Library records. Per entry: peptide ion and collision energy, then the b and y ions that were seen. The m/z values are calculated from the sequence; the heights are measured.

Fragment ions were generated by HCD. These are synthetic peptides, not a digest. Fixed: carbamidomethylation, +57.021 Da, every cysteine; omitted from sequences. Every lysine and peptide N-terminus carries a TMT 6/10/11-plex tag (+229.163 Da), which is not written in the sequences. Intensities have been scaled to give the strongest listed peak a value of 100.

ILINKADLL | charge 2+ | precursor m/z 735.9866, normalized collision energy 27
(613.8973 100)[b7^2+] (670.4393 27)[b8^2+] (343.2543 18)[b1] (456.3383 9)[b2] (556.3838 6)[b6^2+] (1128.7190 6)[y8]
(520.8652 5)[b5^2+] (569.4224 5)[b3] (902.5508 3)[y6] (1015.6349 3)[y7] (683.4653 1)[b4] (788.5079 1)[y5]

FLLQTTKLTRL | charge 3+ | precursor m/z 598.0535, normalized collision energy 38
(603.4067 100)[b3] (490.3227 96)[b2] (645.9129 95)[b7^2+] (708.4610 88)[y10^2+] (651.9189 84)[y9^2+] (377.2386 73)[b1]
(752.9788 56)[b9^2+] (702.4550 49)[b8^2+] (595.3770 47)[y8^2+] (731.4653 42)[b4] (502.3347 27)[y4] (531.3477 25)[y7^2+]
(288.2030 19)[y2] (132.1019 16)[y1] (1061.6880 16)[y7] (1189.7466 16)[y8] (960.6403 15)[y6] (389.2507 14)[y3]

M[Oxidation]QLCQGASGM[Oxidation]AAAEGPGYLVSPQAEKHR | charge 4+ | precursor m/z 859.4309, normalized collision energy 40
(1094.6268 100)[y7] (1181.6588 98)[y8] (618.3483 77)[b3] (884.4888 74)[y14^2+] (855.9781 53)[y13^2+] (1280.7273 51)[y9]
(778.3789 49)[b4] (591.3331 44)[y8^2+] (1034.4961 44)[b7] (906.4375 41)[b5] (175.1190 39)[y1] (547.8170 37)[y7^2+]
(505.2642 34)[b2] (697.4093 34)[y10^2+] (949.0101 33)[y15^2+] (963.4589 33)[b6] (984.5287 32)[y16^2+] (640.8672 31)[y9^2+]
(1393.8113 31)[y10] (1121.5281 20)[b8] (1178.5496 18)[b9] (807.4517 17)[y12^2+] (669.4357 16)[y3] (778.9410 16)[y11^2+]
(869.5154 15)[y5] (1020.0472 15)[y17^2+] (312.1779 11)[y2] (377.2056 9)[b1] (1055.5658 9)[y18^2+] (798.4783 8)[y4]
(997.5740 7)[y6] (1613.8961 6)[y12]